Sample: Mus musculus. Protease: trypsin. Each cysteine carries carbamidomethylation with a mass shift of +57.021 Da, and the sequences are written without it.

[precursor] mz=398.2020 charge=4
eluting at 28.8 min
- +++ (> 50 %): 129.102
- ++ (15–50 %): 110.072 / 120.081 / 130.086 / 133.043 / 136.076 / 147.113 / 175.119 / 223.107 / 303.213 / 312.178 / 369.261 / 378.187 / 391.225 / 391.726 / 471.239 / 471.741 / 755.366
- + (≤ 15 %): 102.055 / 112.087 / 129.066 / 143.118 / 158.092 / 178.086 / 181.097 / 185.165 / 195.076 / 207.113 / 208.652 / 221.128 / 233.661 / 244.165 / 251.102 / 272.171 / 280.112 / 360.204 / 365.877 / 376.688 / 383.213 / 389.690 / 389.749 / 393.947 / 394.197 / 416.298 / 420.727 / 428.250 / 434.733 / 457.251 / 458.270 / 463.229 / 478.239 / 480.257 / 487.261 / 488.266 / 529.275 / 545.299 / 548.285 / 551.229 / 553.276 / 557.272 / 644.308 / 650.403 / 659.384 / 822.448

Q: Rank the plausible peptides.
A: KQCVDHYNEIKR
Match confidence: 99%

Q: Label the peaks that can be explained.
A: [(175.119, "y1"), (303.213, "y2"), (416.298, "y3"), (208.652, "y3^2"), (659.384, "y5"), (822.448, "y6"), (480.257, "y7^2"), (158.092, "y1-NH3"), (471.741, "y7-NH3^2"), (120.081, "b2-H2O^2"), (393.947, "parent-NH3^4"), (102.055, "imm E"), (110.072, "imm H"), (112.087, "imm R-NH3"), (133.043, "imm C(cam)"), (136.076, "imm Y"), (394.197, "parent-NH3^4 13C")]